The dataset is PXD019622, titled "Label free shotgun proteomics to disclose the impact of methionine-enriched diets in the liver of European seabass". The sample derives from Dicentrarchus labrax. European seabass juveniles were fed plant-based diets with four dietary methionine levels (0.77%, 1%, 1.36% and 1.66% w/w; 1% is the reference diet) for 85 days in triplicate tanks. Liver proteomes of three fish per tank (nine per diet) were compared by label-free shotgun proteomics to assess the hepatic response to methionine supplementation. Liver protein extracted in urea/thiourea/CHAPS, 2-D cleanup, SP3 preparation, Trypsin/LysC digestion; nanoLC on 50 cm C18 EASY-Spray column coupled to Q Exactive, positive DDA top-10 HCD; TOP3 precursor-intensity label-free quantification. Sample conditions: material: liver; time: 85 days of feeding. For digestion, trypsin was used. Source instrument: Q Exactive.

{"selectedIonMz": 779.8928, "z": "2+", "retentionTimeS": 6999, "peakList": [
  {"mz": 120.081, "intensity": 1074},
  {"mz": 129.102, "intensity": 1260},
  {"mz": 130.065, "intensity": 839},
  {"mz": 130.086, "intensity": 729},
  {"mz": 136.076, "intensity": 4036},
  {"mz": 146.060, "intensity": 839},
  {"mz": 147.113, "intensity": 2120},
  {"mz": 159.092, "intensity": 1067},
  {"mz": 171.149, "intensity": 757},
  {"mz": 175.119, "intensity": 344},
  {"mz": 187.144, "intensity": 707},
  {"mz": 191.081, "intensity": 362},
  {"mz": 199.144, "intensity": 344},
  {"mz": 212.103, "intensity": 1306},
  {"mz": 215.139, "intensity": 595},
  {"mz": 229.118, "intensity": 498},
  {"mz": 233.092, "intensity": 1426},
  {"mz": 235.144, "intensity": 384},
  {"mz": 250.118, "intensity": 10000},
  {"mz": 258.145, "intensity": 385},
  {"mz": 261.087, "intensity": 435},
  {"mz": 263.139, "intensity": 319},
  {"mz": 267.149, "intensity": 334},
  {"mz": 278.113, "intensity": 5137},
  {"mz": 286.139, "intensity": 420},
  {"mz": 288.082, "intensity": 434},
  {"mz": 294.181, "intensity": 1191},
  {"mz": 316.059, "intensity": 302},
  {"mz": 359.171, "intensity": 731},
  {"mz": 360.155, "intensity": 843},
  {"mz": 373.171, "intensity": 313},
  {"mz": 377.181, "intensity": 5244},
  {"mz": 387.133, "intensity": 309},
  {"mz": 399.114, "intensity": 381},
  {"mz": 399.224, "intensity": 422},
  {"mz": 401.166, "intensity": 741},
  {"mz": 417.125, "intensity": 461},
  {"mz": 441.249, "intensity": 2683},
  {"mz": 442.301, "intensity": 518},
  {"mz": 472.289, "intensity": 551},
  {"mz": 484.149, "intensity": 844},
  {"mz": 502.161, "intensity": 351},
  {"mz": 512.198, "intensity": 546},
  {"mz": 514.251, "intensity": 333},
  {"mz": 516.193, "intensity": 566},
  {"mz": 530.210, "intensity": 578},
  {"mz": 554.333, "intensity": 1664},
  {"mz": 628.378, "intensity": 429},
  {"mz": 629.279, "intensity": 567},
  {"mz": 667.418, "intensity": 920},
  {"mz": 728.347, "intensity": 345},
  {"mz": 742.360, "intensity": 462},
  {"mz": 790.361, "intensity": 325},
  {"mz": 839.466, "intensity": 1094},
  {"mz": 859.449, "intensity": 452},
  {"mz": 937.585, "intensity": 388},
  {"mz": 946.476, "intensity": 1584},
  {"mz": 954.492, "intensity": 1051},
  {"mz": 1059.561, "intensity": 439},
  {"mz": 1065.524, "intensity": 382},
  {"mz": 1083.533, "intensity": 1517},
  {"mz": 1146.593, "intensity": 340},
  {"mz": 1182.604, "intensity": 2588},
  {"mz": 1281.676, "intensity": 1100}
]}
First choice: NYVVEDGDIIFFK
Confidence: 0.99
PTMs: none; Calculated mass: 1557.7715 Da; Precursor mass error: -0.3 ppm; Explained intensity: 73%; Backbone bonds with an ion: 10 of 12; Residues whose order the peaks leave open: N1-Y2, G7-D8
Interpreted peaks: 120.081 [imm F] | 129.102 [y1-H2O] | 130.086 [y1-NH3] | 136.076 [imm Y] | 147.113 [y1] | 171.149 [int VV-CO] | 199.144 [int VV] | 229.118 [int VE] | 235.144 [int YV-CO] | 250.118 [a2] | 261.087 [b2-NH3] | 263.139 [int YV] | 278.113 [b2] | 286.139 [int GDI] | 288.082 [int DGD] | 294.181 [y2] | 359.171 [b3-H2O] | 360.155 [b3-NH3] | 377.181 [b3] | 399.224 [int GDII] | 401.166 [int VEDG] | 417.125 [int EDGD] | 441.249 [y3] | 554.333 [y4] | 667.418 [y5] | 839.466 [y7] | 954.492 [y8] | 1065.524 [y9-H2O] | 1083.533 [y9] | 1182.604 [y10] | 1281.676 [y11]